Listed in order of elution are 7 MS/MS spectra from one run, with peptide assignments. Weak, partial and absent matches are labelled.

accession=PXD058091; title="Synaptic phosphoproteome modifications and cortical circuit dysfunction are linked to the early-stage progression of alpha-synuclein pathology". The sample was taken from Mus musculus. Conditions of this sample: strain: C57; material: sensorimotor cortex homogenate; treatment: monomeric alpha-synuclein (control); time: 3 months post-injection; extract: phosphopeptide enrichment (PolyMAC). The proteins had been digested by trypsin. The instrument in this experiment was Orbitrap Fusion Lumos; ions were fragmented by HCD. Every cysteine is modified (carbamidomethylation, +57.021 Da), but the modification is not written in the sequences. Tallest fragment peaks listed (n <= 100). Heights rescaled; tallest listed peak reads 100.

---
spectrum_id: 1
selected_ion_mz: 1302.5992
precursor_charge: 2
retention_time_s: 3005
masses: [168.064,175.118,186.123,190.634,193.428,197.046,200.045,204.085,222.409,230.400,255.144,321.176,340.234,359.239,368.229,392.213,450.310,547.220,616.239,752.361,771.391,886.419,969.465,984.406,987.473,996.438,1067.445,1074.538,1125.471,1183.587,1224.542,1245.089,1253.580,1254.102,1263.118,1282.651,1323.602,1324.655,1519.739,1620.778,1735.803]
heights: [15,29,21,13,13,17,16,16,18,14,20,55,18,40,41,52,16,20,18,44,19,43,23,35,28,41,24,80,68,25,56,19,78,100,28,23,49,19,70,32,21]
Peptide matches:
1) KGS[+79.9663]ISSTQDTPVVVEEDCSLASSK 0.60
2) KGSISS[+79.9663]TQDTPVVVEEDCSLASSK 0.20
3) KGSIS[+79.9663]STQDTPVVVEEDCSLASSK 0.15
Precursor neutral mass: 2603.184 Da
Peak annotations (best match): 1519.74 (y(14)) | 1125.47 (y(10)) | 1224.54 (y(11)) | 321.18 (y(3)) | 392.21 (y(4)) | 1323.60 (y(12)) | 752.36 (y(7)) | 886.42 (b(9)-H3PO4) | 996.44 (y(9)) | 368.23 (b(4)-H3PO4) | 984.41 (b(9)) | 1620.78 (y(15)) | 987.47 (b(10)-H3PO4) | 1183.59 (b(12)-H3PO4) | 1067.45 (b(10)-H2O) | 1282.65 (b(13)-H3PO4) | 1735.80 (y(16)) | 186.12 (b(2)) | 255.14 (b(3)-H3PO4) | 771.39 (b(8)-H3PO4)

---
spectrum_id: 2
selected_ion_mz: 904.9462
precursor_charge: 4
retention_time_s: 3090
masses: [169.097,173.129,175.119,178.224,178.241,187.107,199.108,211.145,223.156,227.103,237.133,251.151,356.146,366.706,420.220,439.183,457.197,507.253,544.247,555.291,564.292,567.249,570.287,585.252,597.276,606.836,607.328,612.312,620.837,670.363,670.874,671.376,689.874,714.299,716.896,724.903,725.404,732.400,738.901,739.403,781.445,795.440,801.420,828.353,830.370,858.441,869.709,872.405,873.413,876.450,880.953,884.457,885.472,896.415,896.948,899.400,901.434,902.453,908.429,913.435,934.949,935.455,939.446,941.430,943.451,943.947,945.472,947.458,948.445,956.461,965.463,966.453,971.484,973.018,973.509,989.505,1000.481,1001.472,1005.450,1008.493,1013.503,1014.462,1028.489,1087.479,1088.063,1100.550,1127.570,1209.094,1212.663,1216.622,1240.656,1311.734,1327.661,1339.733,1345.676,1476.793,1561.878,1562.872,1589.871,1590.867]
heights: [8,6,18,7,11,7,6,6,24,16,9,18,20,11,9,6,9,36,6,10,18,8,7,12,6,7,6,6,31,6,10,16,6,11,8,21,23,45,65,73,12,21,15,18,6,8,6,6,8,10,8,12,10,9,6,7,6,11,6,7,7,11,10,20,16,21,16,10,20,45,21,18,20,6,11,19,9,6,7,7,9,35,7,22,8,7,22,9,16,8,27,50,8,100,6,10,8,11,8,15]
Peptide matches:
1) VSIQSRPGSSQLVHIPEETQENISTS[+79.9663]PKSSSAR 0.98
Backbone bonds with an ion: 16 of 32 | Precursor neutral mass: 3615.756 Da
Peak annotations: 1339.73 (b(13)) | 739.40 (b(14)^2+ iso1) | 738.90 (b(14)^2+) | 1311.73 (a(13)) | 732.40 (y(7)) | 507.25 (y(5)) | 1014.46 (y(18)^2+) | 620.84 (b(12)^2+) | 1240.66 (b(12)) | 223.16 (HI-CO internal) | 1087.48 (y(10)) | 1127.57 (b(11)) | 965.46 (y(18)-H3PO4^2+) | 795.44 (b(15)^2+) | 356.15 (PEE internal) | 989.51 (y(10)-H3PO4) | 828.35 (y(15)-NH3^2+) | 564.29 (b(11)^2+) | 251.15 (HI internal) | 175.12 (y(1)) | 227.10 (PE internal) | 1212.66 (a(12)) | 671.38 (b(6)) | 801.42 (y(8)-H3PO4) | 1590.87 (b(15) iso1) | 585.25 (PEETQ internal) | 366.71 (y(7)^2+) | 1562.87 (a(15) iso1) | 714.30 (PEETQE internal) | 902.45 (y(9)-H3PO4) | 555.29 (b(11)-H2O^2+) | 1476.79 (b(14)) | 420.22 (y(4)) | 237.13 (VH internal) | 1209.09 (b(22)^2+) | 1561.88 (a(15)) | 873.41 (y(23)^3+) | 169.10 (b(2)-H2O) | 1589.87 (b(15)) | 1216.62 (y(12)-H3PO4) | 1005.45 (y(18)-H2O^2+) | 899.40 (y(8)) | 187.11 (b(2)) | 570.29 (PGSSQL internal) | 544.25 (y(10)^2+) | 211.15 (IP internal) | 1345.68 (y(13)-H3PO4) | 199.11 (PE-CO internal) | 612.31 (b(12)-NH3^2+) | 973.02 (b(18)^2+) | 670.36 (b(13)^2+)

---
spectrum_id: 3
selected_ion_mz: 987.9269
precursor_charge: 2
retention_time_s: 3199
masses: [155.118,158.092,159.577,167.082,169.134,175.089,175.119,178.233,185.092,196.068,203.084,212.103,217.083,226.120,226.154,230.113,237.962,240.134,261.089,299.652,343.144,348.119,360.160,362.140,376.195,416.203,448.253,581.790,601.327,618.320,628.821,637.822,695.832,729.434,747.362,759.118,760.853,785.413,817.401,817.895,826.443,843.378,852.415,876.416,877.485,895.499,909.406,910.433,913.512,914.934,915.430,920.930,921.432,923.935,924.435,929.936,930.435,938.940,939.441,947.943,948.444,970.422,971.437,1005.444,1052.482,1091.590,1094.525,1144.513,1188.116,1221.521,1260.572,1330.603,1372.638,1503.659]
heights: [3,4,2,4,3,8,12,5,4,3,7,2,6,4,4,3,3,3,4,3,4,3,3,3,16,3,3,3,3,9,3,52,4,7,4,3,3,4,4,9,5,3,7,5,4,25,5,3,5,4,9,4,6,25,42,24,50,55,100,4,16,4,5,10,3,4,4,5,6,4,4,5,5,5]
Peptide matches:
1) S[+79.9663]SSLMDIREEELEGGSR 0.75
2) SSS[+79.9663]LMDIREEELEGGSR 0.10
3) SS[+79.9663]SLMDIREEELEGGSR 0.10
Precursor neutral mass: 1973.839 Da
Peak annotations (best match): 939.44 (p-H3PO4^2+ iso1) | 938.94 (p-H3PO4^2+) | 637.82 (y(11)^2+) | 376.20 (y(4)) | 175.12 (y(1)) | 1005.44 (y(9)) | 618.32 (y(6)) | 852.42 (y(15)-NH3^2+) | 1144.51 (y(10)-NH3) | 1503.66 (y(13)-NH3) | 876.42 (y(8)) | 1372.64 (b(12)-H3PO4) | 817.40 (y(14)^2+) | 747.36 (y(7)) | 970.42 (b(8)) | 158.09 (y(1)-NH3) | 628.82 (y(11)-H2O^2+) | 760.85 (y(13)^2+) | 360.16 (LMD internal)

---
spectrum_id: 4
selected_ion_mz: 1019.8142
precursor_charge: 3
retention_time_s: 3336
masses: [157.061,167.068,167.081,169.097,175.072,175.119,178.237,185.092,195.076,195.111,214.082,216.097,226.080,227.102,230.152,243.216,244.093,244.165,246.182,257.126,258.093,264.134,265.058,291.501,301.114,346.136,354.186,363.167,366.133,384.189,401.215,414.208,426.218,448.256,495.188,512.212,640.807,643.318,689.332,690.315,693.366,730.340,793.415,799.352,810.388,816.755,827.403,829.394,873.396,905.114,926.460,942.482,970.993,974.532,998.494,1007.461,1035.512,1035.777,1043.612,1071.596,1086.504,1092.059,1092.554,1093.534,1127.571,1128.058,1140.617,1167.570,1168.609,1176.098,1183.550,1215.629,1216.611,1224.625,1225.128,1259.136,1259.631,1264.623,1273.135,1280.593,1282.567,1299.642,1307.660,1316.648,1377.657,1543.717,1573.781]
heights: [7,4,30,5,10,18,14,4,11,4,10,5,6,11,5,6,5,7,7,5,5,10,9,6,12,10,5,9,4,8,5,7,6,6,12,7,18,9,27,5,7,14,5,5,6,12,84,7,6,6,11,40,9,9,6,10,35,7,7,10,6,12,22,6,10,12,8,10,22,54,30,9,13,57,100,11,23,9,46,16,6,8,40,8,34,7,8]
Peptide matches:
1) SSGNPS[+79.9663]PPALGEGPRPVPPPCVPSGGGAPER 0.99
Backbone bonds with an ion: 19 of 30 | Precursor neutral mass: 3056.421 Da
Peak annotations: 1225.13 (y(25)^2+ iso1) | 827.40 (y(9)) | 1224.63 (y(25)^2+) | 1176.10 (y(24)^2+) | 942.48 (y(19)^2+) | 1307.66 (y(27)-H3PO4^2+) | 1035.51 (y(21)^2+) | 1377.66 (y(14)) | 167.08 (PS-H2O internal) | 1183.55 (y(12)) | 689.33 (y(14)^2+) | 1259.63 (y(26)-H3PO4^2+ iso1) | 1092.55 (y(22)^2+ iso1) | 640.81 (y(13)^2+) | 175.12 (y(1)) | 1280.59 (y(13)) | 730.34 (y(8)) | 1092.06 (y(22)^2+) | 926.46 (y(10)) | 1259.14 (y(26)-H3PO4^2+) | 227.10 (PE internal) | 346.14 (b(4)) | 1127.57 (y(23)^2+) | 214.08 (b(3)-H2O) | 175.07 (b(2)) | 265.06 (PS[+79.9663] internal) | 643.32 (y(7)) | 1215.63 (y(25)-H2O^2+) | 1573.78 (y(16)) | 384.19 (y(3)-NH3) | 157.06 (b(2)-H2O) | 512.21 (b(6)-H3PO4) | 414.21 (y(9)^2+) | 1086.50 (y(11)) | 998.49 (y(20)-NH3^2+) | 226.08 (GEG-H2O internal) | 244.09 (GEG internal) | 258.09 (PC internal) | 401.22 (y(3)) | 169.10 (PA internal) | 185.09 (PS internal) | 195.11 (PP internal)

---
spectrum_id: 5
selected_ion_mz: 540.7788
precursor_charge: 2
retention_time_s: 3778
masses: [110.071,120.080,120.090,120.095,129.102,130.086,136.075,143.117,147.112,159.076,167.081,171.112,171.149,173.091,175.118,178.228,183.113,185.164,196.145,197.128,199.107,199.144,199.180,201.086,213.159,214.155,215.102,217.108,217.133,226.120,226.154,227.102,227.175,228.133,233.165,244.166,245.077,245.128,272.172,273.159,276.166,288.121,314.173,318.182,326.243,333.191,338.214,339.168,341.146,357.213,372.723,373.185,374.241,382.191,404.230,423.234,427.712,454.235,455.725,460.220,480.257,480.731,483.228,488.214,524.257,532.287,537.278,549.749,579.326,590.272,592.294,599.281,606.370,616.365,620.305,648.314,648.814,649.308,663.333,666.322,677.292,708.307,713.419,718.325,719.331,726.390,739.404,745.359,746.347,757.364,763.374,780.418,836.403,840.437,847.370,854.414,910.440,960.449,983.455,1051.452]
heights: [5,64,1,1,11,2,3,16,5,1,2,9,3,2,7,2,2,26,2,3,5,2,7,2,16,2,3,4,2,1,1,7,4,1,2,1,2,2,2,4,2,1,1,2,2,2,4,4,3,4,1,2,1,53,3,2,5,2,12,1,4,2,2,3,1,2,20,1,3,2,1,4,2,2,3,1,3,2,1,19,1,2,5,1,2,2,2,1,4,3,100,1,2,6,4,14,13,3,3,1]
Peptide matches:
1) GLFPENFTR 0.99
Backbone bonds with an ion: 7 of 8 | Precursor neutral mass: 1079.543 Da
Peak annotations: 763.37 (y(6)) | 120.08 (immonium F) | 382.19 (y(6)^2+) | 537.28 (y(4)) | 666.32 (y(5)) | 143.12 (a(2)) | 910.44 (y(7)) | 455.73 (y(7)^2+) | 171.11 (b(2)) | 227.10 (PE internal) | 175.12 (y(1)) | 199.11 (PE-CO internal) | 746.35 (y(6)-NH3) | 341.15 (PEN internal) | 488.21 (FPEN internal) | 373.19 (y(6)-H2O^2+) | 423.23 (y(3)) | 318.18 (b(3)) | 217.13 (FP-CO internal) | 245.13 (FP internal) | 276.17 (y(2)) | 648.31 (y(5)-H2O) | 745.36 (y(6)-H2O)
Probable second peptide in the scan: VLLVVDEPHTDWAK (3+), giving 147.11 (y(1)) | 213.16 (b(2)) | 326.24 (b(3)) | 404.23 (y(3)) | 620.31 (y(5)) | 757.36 (y(6)) | 854.41 (y(7)) | 983.46 (y(8))

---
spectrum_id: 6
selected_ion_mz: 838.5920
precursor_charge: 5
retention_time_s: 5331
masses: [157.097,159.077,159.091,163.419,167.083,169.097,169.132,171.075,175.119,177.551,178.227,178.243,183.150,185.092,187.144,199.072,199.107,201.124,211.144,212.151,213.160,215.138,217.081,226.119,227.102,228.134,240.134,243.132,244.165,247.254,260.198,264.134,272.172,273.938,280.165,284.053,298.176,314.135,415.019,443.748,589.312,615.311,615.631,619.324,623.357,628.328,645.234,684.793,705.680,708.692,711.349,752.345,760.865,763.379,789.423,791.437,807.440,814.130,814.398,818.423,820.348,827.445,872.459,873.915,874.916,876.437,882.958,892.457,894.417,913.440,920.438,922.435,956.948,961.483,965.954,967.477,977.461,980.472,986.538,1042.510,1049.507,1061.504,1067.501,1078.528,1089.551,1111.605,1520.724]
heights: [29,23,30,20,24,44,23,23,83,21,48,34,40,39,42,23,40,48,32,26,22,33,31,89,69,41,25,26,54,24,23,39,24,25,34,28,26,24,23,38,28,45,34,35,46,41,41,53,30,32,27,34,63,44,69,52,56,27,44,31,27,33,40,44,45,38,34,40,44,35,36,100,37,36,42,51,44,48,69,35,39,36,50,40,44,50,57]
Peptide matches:
1) APMPLLPSPPPPEPESS[+79.9663]EDPISPPEPQDLSSSICKEEK 0.15
2) APMPLLPSPPPPEPES[+79.9663]SEDPISPPEPQDLSSSICKEEK 0.15
3) APMPLLPS[+79.9663]PPPPEPESSEDPISPPEPQDLSSSICKEEK 0.15
4) APMPLLPSPPPPEPESSEDPIS[+79.9663]PPEPQDLSSSICKEEK 0.10
5) another sequence or form 0.45
Precursor neutral mass: 4187.924 Da
Peak annotations (best match): 922.44 (y(16)^2+) | 789.42 (b(8)-H2O) | 760.87 (y(13)^2+) | 1520.72 (y(13)) | 807.44 (b(8)) | 1067.50 (y(9)) | 980.47 (y(8)) | 623.36 (b(6)) | 615.31 (PPPPEP internal) | 169.10 (b(2)) | 873.92 (y(15)^2+) | 965.95 (y(17)^2+) | 956.95 (y(17)-H2O^2+) | 913.44 (y(16)-H2O^2+) | 752.35 (y(13)-NH3^2+) | 280.17 (LPS-H2O internal) | 298.18 (LPS internal) | 314.14 (PES internal)

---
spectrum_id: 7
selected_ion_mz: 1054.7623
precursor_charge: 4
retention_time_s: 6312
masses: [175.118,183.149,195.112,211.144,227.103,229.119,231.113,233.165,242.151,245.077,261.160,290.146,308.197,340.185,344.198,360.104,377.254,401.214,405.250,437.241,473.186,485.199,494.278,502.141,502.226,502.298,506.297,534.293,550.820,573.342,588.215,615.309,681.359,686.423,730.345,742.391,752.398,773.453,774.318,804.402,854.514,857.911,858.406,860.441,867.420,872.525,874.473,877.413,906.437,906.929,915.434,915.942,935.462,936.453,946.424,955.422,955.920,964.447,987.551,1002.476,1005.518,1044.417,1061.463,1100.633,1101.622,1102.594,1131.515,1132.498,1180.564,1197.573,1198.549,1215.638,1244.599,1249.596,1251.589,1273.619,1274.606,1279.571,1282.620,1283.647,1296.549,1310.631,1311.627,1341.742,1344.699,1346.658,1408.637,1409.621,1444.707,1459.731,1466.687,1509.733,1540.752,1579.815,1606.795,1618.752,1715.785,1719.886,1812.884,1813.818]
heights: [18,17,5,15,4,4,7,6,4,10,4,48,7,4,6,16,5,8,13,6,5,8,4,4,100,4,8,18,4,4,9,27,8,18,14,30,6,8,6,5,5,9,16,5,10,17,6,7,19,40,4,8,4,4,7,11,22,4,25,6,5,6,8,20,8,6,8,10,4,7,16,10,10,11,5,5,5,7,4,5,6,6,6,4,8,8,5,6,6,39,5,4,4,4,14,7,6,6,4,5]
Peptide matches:
1) IPPPPLASVDLDEDFLFTEPLPPPLEFANS[+79.9663]FDIPDDR 0.99
Backbone bonds with an ion: 19 of 36 | Precursor neutral mass: 4215.020 Da
Peak annotations: 502.23 (y(4)) | 290.15 (y(2)) | 1459.73 (b(14)) | 615.31 (y(5)) | 987.55 (b(10)) | 955.92 (y(16)^2+ iso1) | 1100.63 (b(11)) | 906.44 (y(16)-H3PO4^2+) | 534.29 (PPPLE internal) | 175.12 (y(1)) | 686.42 (b(7)) | 872.53 (b(9)) | 183.15 (a(2)) | 858.41 (y(15)-H3PO4^2+ iso1) | 360.10 (DED internal) | 211.14 (b(2)) | 1606.80 (b(15)) | 405.25 (b(4)) | 955.42 (y(16)^2+) | 245.08 (DE internal) | 857.91 (y(15)-H3PO4^2+) | 1131.52 (y(10)-H3PO4) | 773.45 (b(8)) | 1344.70 (b(13)) | 681.36 (PPPLEF internal) | 485.20 (y(4)-NH3) | 946.42 (y(8)-H3PO4) | 308.20 (b(3)) | 877.41 (y(7)) | 437.24 (EPLP internal) | 1719.89 (b(16)) | 233.17 (FL-CO internal) | 377.25 (a(4)) | 195.11 (PP internal) | 473.19 (DLDE internal) | 854.51 (b(9)-H2O) | 502.30 (b(5)) | 261.16 (FL internal) | 573.34 (PPPPLA internal) | 340.19 (EPL internal) | 227.10 (EP internal) | 229.12 (DL internal)
Probable second peptide in the scan: AVEYLTLSSVASTDVLATVLEEMPPFPER (3+), giving 401.21 (y(3)) | 742.39 (y(6)) | 1002.48 (y(8)) | 1244.60 (y(10)) | 1444.71 (y(12))